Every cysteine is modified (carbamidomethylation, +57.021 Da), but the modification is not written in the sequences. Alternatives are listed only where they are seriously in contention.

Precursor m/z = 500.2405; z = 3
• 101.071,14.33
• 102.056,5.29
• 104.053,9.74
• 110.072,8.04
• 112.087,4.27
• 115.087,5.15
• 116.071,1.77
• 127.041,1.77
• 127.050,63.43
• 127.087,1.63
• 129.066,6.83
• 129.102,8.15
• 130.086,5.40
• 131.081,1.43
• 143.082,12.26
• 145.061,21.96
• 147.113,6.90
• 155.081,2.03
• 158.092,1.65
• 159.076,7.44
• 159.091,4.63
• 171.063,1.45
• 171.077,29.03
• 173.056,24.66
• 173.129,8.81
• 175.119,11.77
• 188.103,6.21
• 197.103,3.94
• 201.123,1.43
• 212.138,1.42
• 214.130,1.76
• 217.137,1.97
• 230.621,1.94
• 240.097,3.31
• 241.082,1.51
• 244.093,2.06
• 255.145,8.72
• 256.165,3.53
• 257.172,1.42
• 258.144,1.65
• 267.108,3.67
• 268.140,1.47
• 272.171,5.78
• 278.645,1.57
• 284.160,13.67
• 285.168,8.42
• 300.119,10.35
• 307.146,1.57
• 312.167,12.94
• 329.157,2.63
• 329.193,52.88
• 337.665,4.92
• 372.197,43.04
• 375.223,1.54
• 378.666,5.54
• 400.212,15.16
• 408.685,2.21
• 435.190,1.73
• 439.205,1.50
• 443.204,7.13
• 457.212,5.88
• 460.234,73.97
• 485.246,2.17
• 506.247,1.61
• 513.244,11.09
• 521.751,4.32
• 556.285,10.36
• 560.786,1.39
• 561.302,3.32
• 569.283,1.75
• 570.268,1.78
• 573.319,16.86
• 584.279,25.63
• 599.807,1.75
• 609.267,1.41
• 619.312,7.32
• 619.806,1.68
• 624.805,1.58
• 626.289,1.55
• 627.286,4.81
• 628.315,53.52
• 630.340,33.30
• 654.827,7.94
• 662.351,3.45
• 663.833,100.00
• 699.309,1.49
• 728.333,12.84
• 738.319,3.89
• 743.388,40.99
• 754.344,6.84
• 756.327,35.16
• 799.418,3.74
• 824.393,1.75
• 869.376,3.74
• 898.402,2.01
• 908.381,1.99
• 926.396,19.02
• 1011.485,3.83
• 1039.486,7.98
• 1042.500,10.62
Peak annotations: -
Call: no confident match

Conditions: Sample source (organism): Homo sapiens. Protease for the digest: trypsin. The mass spectrometer used was Q Exactive Plus, with HCD as the fragmentation method.